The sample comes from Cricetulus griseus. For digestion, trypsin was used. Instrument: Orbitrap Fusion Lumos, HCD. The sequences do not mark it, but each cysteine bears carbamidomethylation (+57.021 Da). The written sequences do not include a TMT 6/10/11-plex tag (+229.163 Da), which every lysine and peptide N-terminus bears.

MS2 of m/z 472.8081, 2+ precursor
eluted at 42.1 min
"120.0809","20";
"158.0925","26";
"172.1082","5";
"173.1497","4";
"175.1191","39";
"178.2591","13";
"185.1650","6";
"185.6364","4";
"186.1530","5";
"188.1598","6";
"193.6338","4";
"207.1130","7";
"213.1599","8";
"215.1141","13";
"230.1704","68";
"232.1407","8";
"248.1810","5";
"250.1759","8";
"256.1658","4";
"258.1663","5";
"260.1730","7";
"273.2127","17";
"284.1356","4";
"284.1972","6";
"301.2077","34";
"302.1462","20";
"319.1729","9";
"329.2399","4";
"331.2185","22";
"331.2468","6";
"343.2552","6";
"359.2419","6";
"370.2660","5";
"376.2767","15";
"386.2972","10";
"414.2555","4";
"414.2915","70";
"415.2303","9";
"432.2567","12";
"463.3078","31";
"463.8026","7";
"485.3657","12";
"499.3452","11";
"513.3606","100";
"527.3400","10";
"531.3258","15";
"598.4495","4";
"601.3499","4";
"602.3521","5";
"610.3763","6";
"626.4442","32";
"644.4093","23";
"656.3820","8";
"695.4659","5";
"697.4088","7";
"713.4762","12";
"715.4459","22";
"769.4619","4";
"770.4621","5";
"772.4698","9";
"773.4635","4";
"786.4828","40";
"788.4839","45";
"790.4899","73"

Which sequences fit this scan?
ALVISGR
Assignment confidence: 0.99
Runners-up: none close

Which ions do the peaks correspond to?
{"158.0925": "y1-NH3", "175.1191": "y1", "185.1650": "int LV-CO", "213.1599": "int LV", "215.1141": "y2-NH3", "230.1704": "tag ion", "232.1407": "y2", "273.2127": "a1", "301.2077": "b1", "302.1462": "y3-NH3", "319.1729": "y3", "386.2972": "a2", "414.2915": "b2", "415.2303": "y4-NH3", "432.2567": "y4", "463.8026": "precursor-H2O++", "485.3657": "a3", "513.3606": "b3", "531.3258": "y5", "598.4495": "a4", "626.4442": "b4", "644.4093": "y6", "695.4659": "b5-H2O", "713.4762": "b5"}

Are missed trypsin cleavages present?
No, none.

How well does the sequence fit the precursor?
m/z calculated: 472.8082. Resulting error: -0.1 ppm.

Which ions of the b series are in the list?
b1, b2, b3, b4 and b5.

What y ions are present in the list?
y1, y2, y3, y4, y5 and y6.